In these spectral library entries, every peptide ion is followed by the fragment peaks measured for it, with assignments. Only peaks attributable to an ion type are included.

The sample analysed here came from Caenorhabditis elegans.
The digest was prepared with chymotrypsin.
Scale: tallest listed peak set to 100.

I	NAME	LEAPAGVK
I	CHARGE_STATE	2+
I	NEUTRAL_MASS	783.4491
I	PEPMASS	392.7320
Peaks
• [86.097, 41] "imm. L/I"
• [102.055, 5] "imm. E"
• [129.102, 100] "y1-H2O"
• [130.087, 5] "y1-NH3"
• [147.113, 12] "y1"
• [215.139, 48] "a2"
• [226.119, 23] "int PAG"
• [228.171, 11] "y2-H2O"
• [240.135, 3] "int APA"
• [243.134, 24] "b2"
• [246.182, 8] "y2"
• [297.156, 12] "int APAG"
• [303.203, 22] "y3"
• [325.187, 15] "int PAGV"
• [374.240, 12] "y4"
• [471.293, 47] "y5"
• [542.330, 28] "y6"
• [653.362, 5] "y7-H2O"
• [671.372, 12] "y7"
Match probability: 0.99

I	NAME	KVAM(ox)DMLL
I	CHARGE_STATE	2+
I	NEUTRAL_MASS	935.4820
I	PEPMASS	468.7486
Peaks
• [104.053, 6] "imm. M"
• [132.102, 55] "y1"
• [211.145, 5] "b2-NH3"
• [223.625, 7] "b4²⁺"
• [245.186, 9] "y2"
• [281.139, 17] "b5²⁺"
• [299.207, 7] "b3"
• [334.107, 24] "int AM(ox)D"
• [382.245, 10] "b4-CH4SO"
• [394.111, 13] "int M(ox)DM"
• [446.244, 10] "b4"
• [465.148, 19] "int AM(ox)DM"
• [497.272, 12] "b5-CH4SO"
• [543.263, 6] "b5-H2O"
• [561.271, 100] "b5"
• [628.313, 16] "b6-CH4SO"
• [664.317, 13] "a6"
• [692.312, 37] "b6"
• [741.398, 7] "b7-CH4SO"
• [777.398, 7] "a7"
• [805.395, 9] "b7"
Match probability: 0.99

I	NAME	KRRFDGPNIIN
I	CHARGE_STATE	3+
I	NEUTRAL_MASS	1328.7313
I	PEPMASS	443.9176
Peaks
• [120.081, 3] "imm. F"
• [133.061, 20] "y1"
• [320.125, 7] "int FDG"
• [686.376, 4] "b5-NH3"
• [703.401, 28] "b5"
• [760.424, 2] "b6"
• [943.525, 15] "a8"
• [954.494, 15] "b8-NH3"
• [971.519, 99] "b8"
• [1056.609, 100] "a9"
• [1067.584, 3] "b9-NH3"
• [1084.606, 13] "b9"
Match probability: 0.99

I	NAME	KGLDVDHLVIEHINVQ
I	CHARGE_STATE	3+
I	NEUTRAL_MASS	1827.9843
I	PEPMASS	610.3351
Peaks
• [147.076, 34] "y1"
• [169.097, 5] "b2-NH3"
• [186.124, 11] "b2"
• [214.119, 6] "int NV"
• [223.155, 8] "int HL-CO"
• [228.135, 8] "y2-H2O"
• [243.134, 5] "int IE"
• [246.145, 18] "y2"
• [249.098, 6] "int EH-H2O"
• [251.150, 8] "int HL"
• [267.109, 11] "int EH"
• [365.194, 9] "int HIN"
• [380.194, 21] "int IEH"
• [414.235, 8] "b4"
• [479.263, 14] "int VIEH"
• [493.278, 8] "int IEHI"
• [494.237, 6] "int EHIN"
• [513.303, 6] "b5"
• [593.305, 8] "y5-NH3"
• [628.332, 41] "b6"
• [737.395, 21] "a7"
• [747.380, 8] "b7-H2O"
• [748.363, 11] "b7-NH3"
• [765.390, 100] "b7"
• [850.477, 13] "a8"
• [852.459, 6] "y7"
• [878.474, 35] "b8"
• [934.503, 6] "y8-NH3"
• [949.548, 9] "a9"
• [951.529, 12] "y8"
• [977.543, 34] "b9"
• [1090.627, 23] "b10"
• [1202.647, 8] "b11-NH3"
• [1219.669, 86] "b11"
• [1328.736, 19] "a12"
• [1339.706, 20] "b12-NH3"
• [1356.730, 55] "b12"
• [1469.814, 5] "b13"
• [1566.835, 10] "b14-NH3"
• [1583.857, 32] "b14"
Match probability: 0.99

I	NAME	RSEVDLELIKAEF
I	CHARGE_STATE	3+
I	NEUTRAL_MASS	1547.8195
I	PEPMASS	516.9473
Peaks
• [166.086, 24] "y1"
• [242.186, 8] "int IK"
• [243.135, 6] "int LE"
• [373.183, 11] "b3"
• [426.310, 6] "int LIKA"
• [472.254, 8] "b4"
• [494.262, 21] "y4"
• [587.280, 100] "b5"
• [607.347, 15] "y5"
• [700.366, 24] "b6"
• [720.430, 6] "y6"
• [801.409, 11] "a7"
• [829.407, 36] "b7"
• [942.490, 7] "b8"
Match probability: 0.99